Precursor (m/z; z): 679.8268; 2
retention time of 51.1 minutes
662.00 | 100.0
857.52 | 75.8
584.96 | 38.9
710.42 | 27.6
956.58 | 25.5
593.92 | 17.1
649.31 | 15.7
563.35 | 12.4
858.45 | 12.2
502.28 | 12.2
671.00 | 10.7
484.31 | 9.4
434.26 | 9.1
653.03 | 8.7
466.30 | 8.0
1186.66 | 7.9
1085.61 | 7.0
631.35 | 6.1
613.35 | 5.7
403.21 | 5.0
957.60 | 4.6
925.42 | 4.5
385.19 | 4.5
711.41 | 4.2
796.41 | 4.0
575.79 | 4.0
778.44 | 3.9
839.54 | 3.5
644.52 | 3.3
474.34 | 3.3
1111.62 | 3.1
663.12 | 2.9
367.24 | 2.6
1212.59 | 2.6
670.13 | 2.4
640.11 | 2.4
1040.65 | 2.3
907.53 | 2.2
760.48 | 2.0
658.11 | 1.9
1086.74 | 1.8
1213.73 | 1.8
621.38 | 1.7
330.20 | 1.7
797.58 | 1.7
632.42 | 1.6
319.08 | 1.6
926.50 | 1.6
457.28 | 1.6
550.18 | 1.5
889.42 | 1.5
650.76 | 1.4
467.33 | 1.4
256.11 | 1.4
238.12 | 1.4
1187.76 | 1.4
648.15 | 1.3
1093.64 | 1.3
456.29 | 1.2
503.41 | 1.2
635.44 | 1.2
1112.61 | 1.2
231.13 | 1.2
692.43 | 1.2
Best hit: ATTEVFFEDATK, almost certain
Monoisotopic mass: 1357.6402 Da; Protein's organism: Butyrivibrio fibrisolvens; Neutral mass: 1357.639 Da; Residues the ladder does not order: none
Assignments:
662.00 | 100.0 = none
857.52 | 75.8 = y7
584.96 | 38.9 = y10-H2O^2+
710.42 | 27.6 = y6
956.58 | 25.5 = y8
593.92 | 17.1 = y10^2+
649.31 | 15.7 = b6
563.35 | 12.4 = y5
858.45 | 12.2 = y7 iso1
502.28 | 12.2 = b5
671.00 | 10.7 = parent-H2O^2+
484.31 | 9.4 = b5-H2O
434.26 | 9.1 = y4
653.03 | 8.7 = none
466.30 | 8.0 = none
1186.66 | 7.9 = y10
1085.61 | 7.0 = y9
631.35 | 6.1 = b6-H2O
613.35 | 5.7 = none
403.21 | 5.0 = b4
957.60 | 4.6 = y8 iso1
925.42 | 4.5 = b8
385.19 | 4.5 = b4-H2O
711.41 | 4.2 = y6 iso1
796.41 | 4.0 = b7
575.79 | 4.0 = none
778.44 | 3.9 = b7-H2O
839.54 | 3.5 = y7-H2O
644.52 | 3.3 = y11^2+
474.34 | 3.3 = a5
1111.62 | 3.1 = b10
663.12 | 2.9 = none
367.24 | 2.6 = none
1212.59 | 2.6 = b11
670.13 | 2.4 = none
640.11 | 2.4 = none
1040.65 | 2.3 = b9
907.53 | 2.2 = b8-H2O
760.48 | 2.0 = none
658.11 | 1.9 = none
1086.74 | 1.8 = y9 iso1
1213.73 | 1.8 = b11 iso1
621.38 | 1.7 = none
330.20 | 1.7 = none
797.58 | 1.7 = b7 iso1
632.42 | 1.6 = b6-H2O iso1
319.08 | 1.6 = none
926.50 | 1.6 = b8 iso1
457.28 | 1.6 = none
550.18 | 1.5 = none
889.42 | 1.5 = none
650.76 | 1.4 = none
467.33 | 1.4 = none
256.11 | 1.4 = none
238.12 | 1.4 = none
1187.76 | 1.4 = y10 iso1
648.15 | 1.3 = none
1093.64 | 1.3 = none
456.29 | 1.2 = none
503.41 | 1.2 = b5 iso1
635.44 | 1.2 = none
1112.61 | 1.2 = b10 iso1
231.13 | 1.2 = none
692.43 | 1.2 = none

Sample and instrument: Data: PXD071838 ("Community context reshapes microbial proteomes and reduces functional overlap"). The peptides come from proteins digested with trypsin. Fragmentation by CID. Fragment tolerance: 0.5 m/z.